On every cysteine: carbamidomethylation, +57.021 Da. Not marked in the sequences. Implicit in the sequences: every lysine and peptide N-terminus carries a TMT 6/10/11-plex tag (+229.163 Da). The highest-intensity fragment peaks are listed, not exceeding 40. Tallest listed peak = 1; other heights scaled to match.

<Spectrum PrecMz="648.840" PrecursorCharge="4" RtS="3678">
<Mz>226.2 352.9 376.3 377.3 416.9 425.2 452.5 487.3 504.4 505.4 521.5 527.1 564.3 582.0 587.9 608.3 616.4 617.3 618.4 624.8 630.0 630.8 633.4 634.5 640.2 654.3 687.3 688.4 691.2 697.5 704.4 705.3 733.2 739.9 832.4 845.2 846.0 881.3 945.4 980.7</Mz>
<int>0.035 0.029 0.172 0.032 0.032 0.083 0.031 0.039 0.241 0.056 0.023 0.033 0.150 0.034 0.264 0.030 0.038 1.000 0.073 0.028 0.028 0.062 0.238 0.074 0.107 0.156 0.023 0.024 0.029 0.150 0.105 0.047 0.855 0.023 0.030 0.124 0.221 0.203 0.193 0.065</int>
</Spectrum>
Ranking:
#1 EALQAQAAHEDAPQAQAEQK - 99%
Mods: only the fixed ones
Molecular formula: C104[13C]8H180N30[15N]2O38
Theoretical neutral mass: 2591.3345 Da
Intensity explained: 59%
Bonds covered: 9 of 19
Protein: RNA helicase (PAPYR_8073, A0ABQ8UBL3)
Location: 698-717
Species: Paratrimastix pyriformis
Neutral mass: 2591.331 Da
Residues whose order the peaks leave open: E1-E10, P13-Q14
Fragment assignments:
| m/z | ion |
|---|---|
| 352.9 | y4^2 |
| 376.3 | y1 |
| 377.3 | y1 isotope |
| 416.9 | y5^2 |
| 452.5 | y6^2 |
| 487.3 | y2-NH3 |
| 504.4 | y2 |
| 505.4 | y2 isotope |
| 616.4 | y3-NH3 |
| 633.4 | y3 |
| 634.5 | y3 isotope |
| 640.2 | b10^2 |
| 654.3 | b4-NH3 |
| 687.3 | y4-NH3 |
| 688.4 | b11-H2O^2 |
| 697.5 | b11^2 |
| 704.4 | y4 |
| 705.3 | y4 isotope |
| 733.2 | b12^2 |
| 832.4 | y5 |
| 845.2 | b14^2 |
| 881.3 | b15^2 |
| 945.4 | b16^2 |
| 980.7 | b17^2 |

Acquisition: Organism: Paratrimastix pyriformis. Sample conditions: material: cells; tmt channels: differential centrifugation subcellular fractions (LOPIT). The proteins were cleaved with trypsin. Measured on Orbitrap Fusion (CID). Fragment m/z values are accurate only to about 0.5.